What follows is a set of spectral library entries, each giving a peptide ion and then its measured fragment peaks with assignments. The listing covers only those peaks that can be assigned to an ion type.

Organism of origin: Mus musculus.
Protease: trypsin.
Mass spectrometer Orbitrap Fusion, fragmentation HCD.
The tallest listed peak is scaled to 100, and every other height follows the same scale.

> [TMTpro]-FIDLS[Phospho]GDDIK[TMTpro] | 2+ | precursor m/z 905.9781
[856.992,100] parent-98^2+
[680.394,30] b3
[452.283,23] b1
[451.321,22] y1
[564.405,20] y2
[1149.578,16] b8-98
[1033.588,13] y7-98
[679.434,13] y3
[305.215,11] tag ion
[1034.558,10] b7-98
[851.481,8] y5
[565.365,8] b2
[1148.617,7] y8-98
[424.287,7] a1
[862.500,7] b5-98
[1261.698,7] y9-98
[920.507,7] y6-98
[1262.673,5] b9-98
[793.480,5] b4
[537.375,3] a2
[1247.565,3] b8
Probability correct: 0.99

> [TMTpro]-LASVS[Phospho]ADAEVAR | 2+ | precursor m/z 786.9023
[737.914,100] parent-98^2+
[545.305,23] y5
[418.298,11] b1
[1057.528,10] y11-98
[175.119,10] y1
[930.521,8] b7-98
[345.225,6] y3
[986.488,6] y10-98
[731.370,5] y7
[489.335,5] b2
[390.303,4] a1
[1130.599,4] b9-98
[576.367,4] b3
[305.215,3] tag ion
[744.459,3] b5-98
[800.394,2] y8-98
[229.130,2] y2-17
[675.438,2] b4
[899.460,2] y9-98
[246.156,2] y2
[158.092,1] y1-17
[328.198,1] y3-17
[815.496,1] b6-98
Probability correct: 0.99

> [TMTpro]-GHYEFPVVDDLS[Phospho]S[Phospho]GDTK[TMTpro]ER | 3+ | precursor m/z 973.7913
[791.402,100] b4
[938.473,96] b5
[396.205,64] b4^2+
[499.295,64] b2
[419.260,63] y4^2+
[505.285,51] y6^2+
[175.119,51] y1
[469.739,43] b5^2+
[518.267,39] b6^2+
[662.357,39] b3
[1348.685,35] b9
[1464.718,33] b10 isotope
[362.236,29] b1
[837.514,27] y4
[110.072,24] immonium H
[539.793,23] y7-98^2+
[305.215,22] tag ion
[1463.719,21] b10
[1134.585,20] b7
[732.361,18] b10^2+
[136.076,17] immonium Y
[634.366,16] a3
Probability correct: 0.99